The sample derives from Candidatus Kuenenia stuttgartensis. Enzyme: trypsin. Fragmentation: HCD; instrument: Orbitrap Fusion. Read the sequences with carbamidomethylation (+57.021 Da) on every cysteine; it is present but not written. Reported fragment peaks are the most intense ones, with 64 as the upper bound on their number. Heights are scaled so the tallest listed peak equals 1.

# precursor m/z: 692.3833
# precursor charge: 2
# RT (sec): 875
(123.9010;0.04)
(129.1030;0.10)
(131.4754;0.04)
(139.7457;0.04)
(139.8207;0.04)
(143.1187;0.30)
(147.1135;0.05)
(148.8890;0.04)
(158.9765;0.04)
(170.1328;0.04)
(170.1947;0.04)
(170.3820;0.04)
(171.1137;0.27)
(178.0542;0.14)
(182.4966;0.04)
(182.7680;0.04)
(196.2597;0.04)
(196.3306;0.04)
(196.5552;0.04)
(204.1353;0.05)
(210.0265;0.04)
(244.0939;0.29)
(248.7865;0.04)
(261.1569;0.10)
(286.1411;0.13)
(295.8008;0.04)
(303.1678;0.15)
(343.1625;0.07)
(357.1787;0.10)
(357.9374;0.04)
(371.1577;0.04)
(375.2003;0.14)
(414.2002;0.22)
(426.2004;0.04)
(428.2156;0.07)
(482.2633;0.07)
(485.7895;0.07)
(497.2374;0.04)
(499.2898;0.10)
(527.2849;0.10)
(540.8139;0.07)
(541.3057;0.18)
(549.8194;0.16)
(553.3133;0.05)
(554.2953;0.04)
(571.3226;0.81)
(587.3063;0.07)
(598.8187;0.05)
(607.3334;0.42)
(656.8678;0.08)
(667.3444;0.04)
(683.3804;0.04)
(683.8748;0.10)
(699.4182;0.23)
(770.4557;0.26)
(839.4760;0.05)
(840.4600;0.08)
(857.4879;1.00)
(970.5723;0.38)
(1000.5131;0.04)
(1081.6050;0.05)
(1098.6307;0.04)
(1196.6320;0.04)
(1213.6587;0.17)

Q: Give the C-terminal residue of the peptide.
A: Lysine (K)

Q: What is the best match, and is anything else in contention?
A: AVDQLSAKPVNGGK
Match confidence: very strong
Alternative assignments: none

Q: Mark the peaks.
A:
  857.4879 y9
  571.3226 y6
  607.3334 y12^2+
  970.5723 y10
  143.1187 a2
  244.0939 DQ internal
  171.1137 b2
  770.4557 y8
  699.4182 y7
  414.2002 b4
  541.3057 y11-NH3^2+
  1213.6587 y12
  549.8194 y11^2+
  375.2003 y4
  286.1411 b3
  499.2898 a5
  527.2849 b5
  261.1569 y3
  683.8748 parent-NH3^2+
  357.1787 DQL internal
  129.1030 y1-H2O
  840.4600 y9-NH3
  656.8678 y13^2+
  540.8139 y11-H2O^2+
  343.1625 VDQ internal
  485.7895 y10^2+
  1081.6050 y11-NH3
  204.1353 y2
  147.1135 y1
  839.4760 y9-H2O
  598.8187 y12-NH3^2+
  683.3804 parent-H2O^2+
  554.2953 y6-NH3
  1098.6307 y11
  1196.6320 y12-NH3
  667.3444 b7-H2O

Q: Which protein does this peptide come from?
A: TldD protein, part of proposed TldE/TldD proteolytic complex (KsCSTR_43030, Q1PX64, Kuenenia stuttgartiensis), residues 207 to 220; the same sequence is also encoded elsewhere (other genes: 1).

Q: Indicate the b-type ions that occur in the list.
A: b2, b3, b4 and b5.

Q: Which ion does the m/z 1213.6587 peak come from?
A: The signal at m/z 1213.6587 is annotated y12: the last 12 residues (DQLSAKPVNGGK), charge 1+.

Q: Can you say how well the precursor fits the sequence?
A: Calc. m/z 692.3832, error +0.2 ppm.